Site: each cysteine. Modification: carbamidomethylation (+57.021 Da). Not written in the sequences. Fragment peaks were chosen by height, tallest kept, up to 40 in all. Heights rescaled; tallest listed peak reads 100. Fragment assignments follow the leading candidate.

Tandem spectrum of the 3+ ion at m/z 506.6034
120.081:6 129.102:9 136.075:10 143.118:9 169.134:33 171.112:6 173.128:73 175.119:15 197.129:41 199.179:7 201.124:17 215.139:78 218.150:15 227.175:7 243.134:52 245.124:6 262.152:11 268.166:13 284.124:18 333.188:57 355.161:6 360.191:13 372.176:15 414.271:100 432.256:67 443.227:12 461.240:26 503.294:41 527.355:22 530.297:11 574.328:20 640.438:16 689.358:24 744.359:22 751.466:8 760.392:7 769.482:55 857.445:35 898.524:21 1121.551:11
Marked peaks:
* 175.119 = y(1)
* 262.152 = y(2)
* 333.188 = y(3)
* 432.256 = y(4)
* 503.294 = y(5)
* 574.328 = y(6)
* 689.358 = y(7)
* 760.392 = y(8)
* 857.445 = y(9)
* 1121.551 = y(11)
* 201.124 = b(2)
* 245.124 = y(2)-NH3
* 173.128 = a(2)
* 284.124 = int PAD
* 355.161 = int PADA
* 360.191 = int PVY
* 461.240 = int PVYT
* 136.075 = imm(Y)
Peptide call: SLPVYTPADAAVASR [99%]
PTMs: none
Molecular formula: C67H108N18O22
Intensity explained: 45%
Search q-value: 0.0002
Protein: Transketolase (BJF96_g2608, A0A2J8FS45)
Position in protein: 345-359
Residues whose order the peaks leave open: S1-L2, P3-V4, Y5-T6

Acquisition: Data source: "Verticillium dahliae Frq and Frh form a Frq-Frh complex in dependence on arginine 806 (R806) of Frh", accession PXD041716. This one is from Verticillium dahliae JR2. Mycelia grown 2 days in simulated xylem medium in light; GFP-trap pull-down; chloroform-methanol extraction; trypsin digestion with RapiGest; StageTip cleanup; LC-MS/MS on Q Exactive HF (HCD); MaxQuant/Perseus label-free analysis. The peptides come from proteins digested with trypsin. These spectra were measured on Q Exactive HF. The software merged each recognised isotope cluster into one peak at charge 1.